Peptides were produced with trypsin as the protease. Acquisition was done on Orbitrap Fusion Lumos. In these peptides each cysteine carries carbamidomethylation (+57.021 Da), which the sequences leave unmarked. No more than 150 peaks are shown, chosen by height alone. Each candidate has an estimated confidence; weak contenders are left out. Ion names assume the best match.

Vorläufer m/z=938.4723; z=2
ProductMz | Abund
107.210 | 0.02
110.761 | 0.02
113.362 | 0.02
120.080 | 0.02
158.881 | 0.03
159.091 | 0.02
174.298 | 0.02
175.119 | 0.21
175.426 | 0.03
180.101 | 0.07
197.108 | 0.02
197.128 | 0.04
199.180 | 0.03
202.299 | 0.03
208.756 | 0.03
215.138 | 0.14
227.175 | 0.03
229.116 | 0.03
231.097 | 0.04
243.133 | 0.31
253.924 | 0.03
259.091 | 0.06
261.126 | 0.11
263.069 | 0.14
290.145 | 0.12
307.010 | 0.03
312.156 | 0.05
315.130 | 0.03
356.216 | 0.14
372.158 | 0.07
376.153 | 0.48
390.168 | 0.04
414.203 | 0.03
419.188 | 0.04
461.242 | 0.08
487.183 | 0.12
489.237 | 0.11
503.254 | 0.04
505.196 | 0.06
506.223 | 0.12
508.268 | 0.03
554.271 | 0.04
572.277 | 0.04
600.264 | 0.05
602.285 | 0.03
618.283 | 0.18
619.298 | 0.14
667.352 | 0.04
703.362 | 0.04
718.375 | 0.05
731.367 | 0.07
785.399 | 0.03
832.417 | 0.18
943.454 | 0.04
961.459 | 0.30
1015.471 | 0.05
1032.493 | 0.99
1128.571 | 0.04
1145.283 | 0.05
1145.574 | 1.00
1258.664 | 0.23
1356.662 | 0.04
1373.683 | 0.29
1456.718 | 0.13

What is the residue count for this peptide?
16 residues.

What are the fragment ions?
- y1, 175.119
- int. II-CO, 199.180
- a2, 215.138
- int. II, 227.175
- int. DI, 229.116
- b2, 243.133
- int. LM[+15.9949], 261.126
- int. M[+15.9949]D, 263.069
- y2, 290.145
- int. AEN, 315.130
- b3, 356.216
- int. ELM[+15.9949]-H2O, 372.158
- int. LM[+15.9949]D, 376.153
- int. ELM[+15.9949], 390.168
- y3, 419.188
- int. LM[+15.9949]DI, 489.237
- b4, 503.254
- int. ELM[+15.9949]D, 505.196
- y4, 506.223
- b5-H2O, 600.264
- y5-NH3, 602.285
- b5, 618.283
- y5, 619.298
- y6, 718.375
- b6, 731.367
- y7, 832.417
- y8-H2O, 943.454
- y8, 961.459
- y9-NH3, 1015.471
- y9, 1032.493
- y10-NH3, 1128.571
- y10, 1145.574
- y11, 1258.664
- y12-NH3, 1356.662
- y12, 1373.683
- y13-CH4SO, 1456.718

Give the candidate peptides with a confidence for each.
LELM[+15.9949]DIIAENVLSEDR
How sure: 0.99
Other contenders: n/a

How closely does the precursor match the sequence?
Calculated m/z 938.4720 implies an error of +0.3 ppm.